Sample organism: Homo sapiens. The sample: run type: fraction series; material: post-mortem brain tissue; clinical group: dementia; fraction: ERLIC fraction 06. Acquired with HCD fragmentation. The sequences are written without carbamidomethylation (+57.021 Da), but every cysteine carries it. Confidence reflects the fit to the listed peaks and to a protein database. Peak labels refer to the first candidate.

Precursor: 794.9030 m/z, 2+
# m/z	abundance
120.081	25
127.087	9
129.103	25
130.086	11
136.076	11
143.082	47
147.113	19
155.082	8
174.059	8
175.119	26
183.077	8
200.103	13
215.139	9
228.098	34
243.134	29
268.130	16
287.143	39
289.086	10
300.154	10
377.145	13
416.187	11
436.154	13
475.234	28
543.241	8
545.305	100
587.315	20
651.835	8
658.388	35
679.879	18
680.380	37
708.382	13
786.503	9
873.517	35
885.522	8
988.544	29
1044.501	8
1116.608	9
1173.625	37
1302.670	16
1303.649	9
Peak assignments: {"y1 +R": 175.12, "y5": 545.31, "y6 +L": 658.39, "y8 +SK": 873.52, "y9 +D": 988.54, "y10 +Q": 1116.61, "y11 +G": 1173.63, "y11 2+": 587.32, "y12 +E": 1302.67, "y12 2+": 651.84, "y13 2+ +L": 708.38, "b1 +(+42.01)-M": 174.06, "b2 +L": 287.14, "b3 +E": 416.19, "b9": 1044.50, "internal LE-CO": 215.14, "internal LE": 243.13, "internal LEG": 300.15}
Assignment: (+42.01)-MLEGQDSKLPSSVR 0.99
Calculated monoisotopic mass: 1587.7927 Da
Protein's organism: Homo sapiens